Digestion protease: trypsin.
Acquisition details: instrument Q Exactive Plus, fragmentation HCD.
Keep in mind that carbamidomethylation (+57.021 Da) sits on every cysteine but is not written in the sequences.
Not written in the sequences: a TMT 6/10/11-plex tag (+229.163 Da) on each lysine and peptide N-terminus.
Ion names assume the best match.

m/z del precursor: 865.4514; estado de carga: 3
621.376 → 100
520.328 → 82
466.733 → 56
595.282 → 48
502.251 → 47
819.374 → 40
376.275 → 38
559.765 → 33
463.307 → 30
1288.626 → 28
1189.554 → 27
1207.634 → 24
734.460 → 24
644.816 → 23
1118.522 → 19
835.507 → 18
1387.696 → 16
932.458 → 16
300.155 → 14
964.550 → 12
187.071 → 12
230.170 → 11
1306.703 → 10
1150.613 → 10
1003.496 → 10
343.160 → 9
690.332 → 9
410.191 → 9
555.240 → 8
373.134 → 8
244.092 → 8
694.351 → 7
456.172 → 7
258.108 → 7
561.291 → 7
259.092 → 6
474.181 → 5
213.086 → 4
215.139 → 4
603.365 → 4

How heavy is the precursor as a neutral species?
Result 2593.332 Da; calc: (m/z − 1.00728) × 3.

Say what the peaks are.
187.071: internal AD; 215.139: internal TI; 230.170: tag ion; 244.092: internal GGE; 258.108: internal ADA; 259.092: internal EE; 300.155: internal LAD; 343.160: internal VGGE; 373.134: internal GGEE; 376.275: y1; 463.307: y2; 520.328: y3; 561.291: b3; 603.365: y4-H2O; 621.376: y4; 690.332: b4; 734.460: y5; 819.374: b5; 835.507: y6; 932.458: b6; 964.550: y7; 1003.496: b7; 1118.522: b8; 1150.613: y9; 1189.554: b9; 1207.634: y10; 1288.626: b10; 1306.703: y11; 1387.696: b11

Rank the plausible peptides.
MAEEELADAVVGGEETITGSK [confident]

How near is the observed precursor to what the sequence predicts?
Compared with the calculated m/z (865.4472), the error amounts to +4.8 ppm.

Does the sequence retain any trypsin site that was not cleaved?
None were missed.

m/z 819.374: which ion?
For m/z 819.374, the assignment is b5: the first 5 residues (MAEEE), charge 1+.